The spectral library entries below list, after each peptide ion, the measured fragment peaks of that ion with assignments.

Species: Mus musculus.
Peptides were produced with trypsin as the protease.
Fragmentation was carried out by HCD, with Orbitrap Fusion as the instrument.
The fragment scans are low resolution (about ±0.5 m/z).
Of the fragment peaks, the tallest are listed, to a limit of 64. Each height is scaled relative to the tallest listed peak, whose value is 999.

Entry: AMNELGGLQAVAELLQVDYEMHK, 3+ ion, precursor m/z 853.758
129.13 119 y1-H2O
135.97 127 imm Y
156.96 579
159.08 123 b3 2+
175.15 212 a2
199.18 250
200.14 109
201.13 110
203.15 104 b2
227.21 137
244.05 155
284.16 181 y2
317.14 106 b3
339.12 79
356.05 71
375.17 92
416.22 86
427.16 113
428.26 87
446.19 169 b4
514.42 77
526.31 97
531.41 70 a5
542.33 85
608.35 75
698.80 76
707.27 105 y5
708.28 74
712.34 71
783.25 78
787.51 82
793.44 77
822.37 205 y6
843.25 104
844.48 127
878.59 97 y15-H2O 2+
887.94 91 y15 2+
901.83 133
922.44 109
951.71 114
962.25 105
972.75 120 y17 2+
994.53 171
1001.15 206 y18 2+
1032.68 159
1045.13 331
1049.51 289 y8
1050.50 137 y8 isotope
1058.03 257 y19 2+
1102.39 210
1103.35 192
1132.56 142
1162.63 186 y9
1166.87 999
1167.78 294
1223.38 80
1224.84 69
1275.70 93 y10
1277.59 73
1293.50 75
1404.77 96 y11
1405.69 91 y11 isotope
1475.72 179 y12
1476.64 132 y12 isotope
Estimated confidence: firm, 99%

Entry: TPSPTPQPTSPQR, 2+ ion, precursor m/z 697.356
156.91 999
158.02 104
158.97 96
171.11 167 a2
175.03 77 y1
199.07 283 b2
203.00 37
216.21 53
221.05 168
226.08 215
268.04 39 b3-H2O
286.21 112 b3
308.86 51
311.07 29
347.21 31
375.89 31
383.04 42 b4
398.32 44
447.54 81
455.91 359 y8 2+
485.19 59
486.23 55
487.22 84 y4
492.79 62
554.70 170 y10 2+
555.30 68
574.25 84
589.39 120 y11-H2O 2+
598.20 120 y11 2+
599.33 109
647.14 114 y12 2+
659.24 97
679.66 97
685.36 323 y6
709.33 65 b7
727.47 52
730.43 51
737.97 60
748.21 83
763.91 52
813.29 60 y7
852.32 56
861.16 179
869.64 95
870.40 124
893.65 56
910.42 696 y8
911.46 296 y8 isotope
912.46 42
917.42 52
961.48 40
973.63 40
1009.85 43
1011.50 75 y9
1012.68 50 y9 isotope
1036.35 25
1063.41 26
1108.66 316 y10
1109.48 186 y10 isotope
1110.38 45
1149.52 32
1195.59 212 y11
1196.54 158 y11 isotope
1304.14 25
Estimated confidence: firm, 99%

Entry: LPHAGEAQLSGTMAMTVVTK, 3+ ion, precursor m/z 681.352
129.17 407 y1-H2O
136.03 237
147.20 289 y1
159.01 441
173.11 345
186.08 250
200.10 999
201.10 463
228.09 521
235.11 142
244.08 143
248.26 298 y2
346.01 267
347.28 293 y3
357.09 315
385.02 190
388.53 197
393.92 229
402.65 368 b8 2+
403.34 295
415.24 373
416.15 250
446.34 241 y4
470.24 250
502.26 830
547.42 298 y5
563.29 329 y11 2+
569.20 291
594.32 274
597.47 232
604.99 234
673.14 235
678.40 557 y6
691.36 306
718.30 215
731.41 241 y7-H2O
733.41 253
749.37 713 y7
750.39 337 y7 isotope
763.57 208
804.42 838 b8
805.38 555 b8 isotope
815.37 238
880.38 360 y8
891.38 288
892.42 335
917.52 419 b9
918.59 208 b9 isotope
929.43 142
986.90 203
1004.52 198 b10
1006.56 435
1020.52 310
1037.59 162
1038.52 511 y10
1039.68 204 y10 isotope
1112.56 187
1118.63 195
1125.57 414 y11
1126.86 227
1135.52 698
1136.55 348
1238.67 171 y12
1298.08 142
Estimated confidence: firm, 99%

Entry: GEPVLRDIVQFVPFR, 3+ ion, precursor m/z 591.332
129.01 102
141.11 110
143.05 133
159.00 168 a2
171.12 102
187.03 114 b2
201.05 40
210.11 44 y3 2+
213.08 106
225.10 41
242.26 38
291.34 80
326.06 47
333.77 54
347.56 88
361.26 31
383.22 41 b4
397.24 57 y6 2+
402.23 77 y3-NH3
419.22 243 y3
420.20 61 y3 isotope
451.17 35
461.33 128
484.96 93
518.32 118 y4
564.49 104
565.49 52
581.34 52
584.99 55
588.40 160
608.23 75
665.31 212 y5
666.41 99 y5 isotope
673.04 66
694.67 182
695.50 184 y11 2+
744.94 143 y12 2+
772.95 60
776.41 56 y6-NH3
785.35 50
793.54 999 y13 2+ or y6
794.59 382
811.43 39
812.13 35
824.34 33
842.51 41
868.28 48
893.75 70
904.66 32
912.26 31
921.57 82
922.60 33
936.33 31
979.53 40 b9
1044.96 17
1068.61 41
1072.33 19
1107.66 22 b10
1127.62 77
1128.56 45
1129.53 40
1240.74 16
1254.50 19
1355.76 19
Estimated confidence: firm, 98%

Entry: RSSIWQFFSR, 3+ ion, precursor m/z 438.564
130.01 192
156.91 999
159.00 502 imm W
170.03 95
175.12 146 y1
187.08 139
227.15 41 b2-NH3
245.06 85 y2-NH3
262.18 95 y2
267.14 52
270.16 48
298.11 59
303.24 40 a3
315.73 61 b5 2+
331.12 165 b3
333.68 49 y5-H2O 2+
386.16 40
392.22 54 y3-NH3
409.21 194 y3
416.23 443 a4
417.15 62
444.19 418 b4
445.26 82 b4 isotope
464.70 53
501.31 31
538.29 24 y4-H2O
556.28 390 y4
557.27 83 y4 isotope
584.42 51
585.31 24
602.27 133
630.35 135 b5
631.26 52 b5 isotope
667.33 202 y5-NH3
668.25 47 y5-NH3 isotope
684.26 153 y5
708.36 29
709.43 34
730.39 50
758.41 82 b6
759.40 42 b6 isotope
760.41 19
830.50 21
831.44 20
832.44 21
835.34 13
870.46 18 y6
877.36 13
928.46 11
Estimated confidence: firm, 99%

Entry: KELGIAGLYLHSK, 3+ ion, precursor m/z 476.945
129.13 454 y1-H2O
136.08 461 imm Y
143.15 145
157.00 998
159.03 999
171.11 187
225.05 189
234.09 87 y2
243.02 96
251.15 122
257.12 85
257.97 130
315.09 134
326.11 92 b7-H2O 2+
353.17 112 y3-H2O or b3-H2O
367.20 100
371.27 475 b3 or y3
372.21 155
414.22 144
428.25 208 b4
473.72 137 b9 2+
484.28 315 y4
513.12 93
523.24 94 b5-H2O
524.32 80
541.32 408 b5
542.40 120 b5 isotope
556.17 78
614.74 82
647.30 417 y5
648.21 165 y5 isotope
669.39 289 b7
670.27 201
698.64 175
704.02 204
704.75 154
740.86 80
760.54 59 y6
782.46 87 b8
783.49 46 b8 isotope
800.50 57 y7-NH3
817.46 207 y7
818.42 150
819.47 46
828.83 60
888.53 143 y8
928.59 13
931.28 20
945.60 26 b9
959.78 31
976.30 22
977.61 17
1002.71 14
1018.36 20
1027.68 17
1054.27 24
1058.76 43
1065.64 15
1106.42 21
1124.26 15
1156.18 27
1172.93 11
1276.86 14
1399.74 14
Estimated confidence: firm, 99%